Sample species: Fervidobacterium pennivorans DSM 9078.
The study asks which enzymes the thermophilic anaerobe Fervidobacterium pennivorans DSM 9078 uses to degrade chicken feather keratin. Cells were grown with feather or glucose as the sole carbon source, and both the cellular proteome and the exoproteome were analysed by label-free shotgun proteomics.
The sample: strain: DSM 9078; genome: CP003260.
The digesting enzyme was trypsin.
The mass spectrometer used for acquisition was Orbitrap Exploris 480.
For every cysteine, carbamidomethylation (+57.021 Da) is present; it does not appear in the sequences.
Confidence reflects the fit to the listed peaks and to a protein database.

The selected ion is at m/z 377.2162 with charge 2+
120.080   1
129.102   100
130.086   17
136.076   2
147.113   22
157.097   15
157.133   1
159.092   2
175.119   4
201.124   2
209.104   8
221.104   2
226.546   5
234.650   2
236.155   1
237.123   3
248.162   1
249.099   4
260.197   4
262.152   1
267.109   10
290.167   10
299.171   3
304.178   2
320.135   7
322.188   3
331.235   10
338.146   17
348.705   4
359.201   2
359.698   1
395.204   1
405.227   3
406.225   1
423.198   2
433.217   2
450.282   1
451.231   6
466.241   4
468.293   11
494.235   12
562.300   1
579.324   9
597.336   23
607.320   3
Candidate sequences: {"GVEHAIK": "50%", "GVEHALK": "50%"}
Measured neutral mass: 752.418 Da
Peak labels (first sequence):
ion	m/z
a(2)	129.102
y(1)-NH3	130.086
y(1)	147.113
b(2)	157.097
internal HA	209.104
y(4)^2	234.650
internal EH-H2O	249.099
y(2)	260.197
internal EH	267.109
y(5)-H2O^2	290.167
y(5)^2	299.171
internal EHA-H2O	320.135
internal HAI	322.188
y(3)	331.235
internal EHA	338.146
y(6)^2	348.705
a(4)	395.204
b(4)	423.198
y(4)-H2O	450.282
internal EHAI	451.231
a(5)	466.241
y(4)	468.293
b(5)	494.235
y(5)-H2O	579.324
y(5)	597.336
b(6)	607.320